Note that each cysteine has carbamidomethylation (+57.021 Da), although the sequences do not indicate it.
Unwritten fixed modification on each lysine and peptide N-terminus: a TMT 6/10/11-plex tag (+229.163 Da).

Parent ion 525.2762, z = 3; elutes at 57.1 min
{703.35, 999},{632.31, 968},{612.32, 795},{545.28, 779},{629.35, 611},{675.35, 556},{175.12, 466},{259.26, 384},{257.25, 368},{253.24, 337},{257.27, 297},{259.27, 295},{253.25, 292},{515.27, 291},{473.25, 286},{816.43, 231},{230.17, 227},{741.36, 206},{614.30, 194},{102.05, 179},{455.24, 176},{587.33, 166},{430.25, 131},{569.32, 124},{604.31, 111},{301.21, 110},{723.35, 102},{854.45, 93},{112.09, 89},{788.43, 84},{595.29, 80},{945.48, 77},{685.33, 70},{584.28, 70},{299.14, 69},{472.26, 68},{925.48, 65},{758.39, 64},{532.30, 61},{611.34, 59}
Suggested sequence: AEDSALEPSNRR (almost certain)
Mods: only the fixed ones; Calculated monoisotopic mass: 1572.8059 Da; Explained intensity: 70%; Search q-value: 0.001; Species: Mytilus galloprovincialis; Order not fixed by the main ion series: S9-R11
Assignments: 175.12: y1 | 532.30: y4 | 629.35: y5 | 758.39: y6 | 301.21: b1 | 430.25: b2 | 545.28: b3 | 632.31: b4 | 703.35: b5 | 816.43: b6 | 945.48: b7 | 611.34: y5-H2O | 612.32: y5-NH3 | 741.36: y6-NH3 | 854.45: y7-NH3 | 925.48: y8-NH3 | 614.30: b4-H2O | 685.33: b5-H2O | 604.31: a4 | 675.35: a5 | 788.43: a6 | 299.14: int PSN | 455.24: int PSNR | 102.05: E immonium | 112.09: R-NH3 immonium | 230.17: tag ion

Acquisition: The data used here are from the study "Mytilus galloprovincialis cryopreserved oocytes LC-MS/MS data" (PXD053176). Species: Mytilus galloprovincialis. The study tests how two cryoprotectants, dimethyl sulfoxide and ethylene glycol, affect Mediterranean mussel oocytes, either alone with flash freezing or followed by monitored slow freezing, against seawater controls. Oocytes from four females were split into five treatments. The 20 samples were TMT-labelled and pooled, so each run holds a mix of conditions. Conditions of this sample: material: oocytes; multiplexed conditions: seawater control, DMSO 1.5 M, ethylene glycol 1.5 M, each cryoprotectant with flash freezing or monitored slow freezing; fraction: 1. Protein cleavage by trypsin. The peptides were measured on LTQ Orbitrap Elite.